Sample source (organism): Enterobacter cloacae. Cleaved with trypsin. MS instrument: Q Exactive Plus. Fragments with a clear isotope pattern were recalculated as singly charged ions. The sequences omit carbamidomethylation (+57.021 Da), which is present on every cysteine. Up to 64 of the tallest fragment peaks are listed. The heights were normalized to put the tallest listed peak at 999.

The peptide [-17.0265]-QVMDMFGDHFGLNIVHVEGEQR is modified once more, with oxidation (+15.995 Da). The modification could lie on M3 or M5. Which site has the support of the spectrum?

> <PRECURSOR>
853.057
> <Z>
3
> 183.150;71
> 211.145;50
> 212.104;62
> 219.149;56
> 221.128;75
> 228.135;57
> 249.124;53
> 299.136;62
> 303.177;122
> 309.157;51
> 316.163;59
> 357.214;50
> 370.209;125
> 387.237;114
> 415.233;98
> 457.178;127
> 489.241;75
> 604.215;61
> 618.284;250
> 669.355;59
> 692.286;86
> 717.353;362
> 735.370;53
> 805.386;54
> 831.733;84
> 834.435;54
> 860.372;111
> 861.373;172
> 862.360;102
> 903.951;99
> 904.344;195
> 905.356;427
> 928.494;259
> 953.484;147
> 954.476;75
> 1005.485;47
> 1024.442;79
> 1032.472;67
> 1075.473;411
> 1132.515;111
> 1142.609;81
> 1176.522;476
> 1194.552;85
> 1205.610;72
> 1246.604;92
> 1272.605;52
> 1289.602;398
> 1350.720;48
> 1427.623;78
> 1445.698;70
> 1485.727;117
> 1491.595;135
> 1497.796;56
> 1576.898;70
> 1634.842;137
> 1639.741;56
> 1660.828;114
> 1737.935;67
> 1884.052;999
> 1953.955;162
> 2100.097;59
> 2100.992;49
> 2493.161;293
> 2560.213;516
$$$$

Ion(s) b4 at 457.178 and y18 at 2100.992: match for M5, no match for M3. The modification lies on M5, hence [-17.0265]-QVMDM[+15.9949]FGDHFGLNIVHVEGEQR.

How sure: 95%
Peak assignments: 303.177: y2, 489.241: y4, 618.284: y5, 717.353: y6, 953.484: y8, 1350.720: y12, 1497.796: y13, 1634.842: y14, 903.951: y16^2+, 1953.955: y17, 2100.992: y18, 457.178: b4, 604.215: b5, 1491.595: b13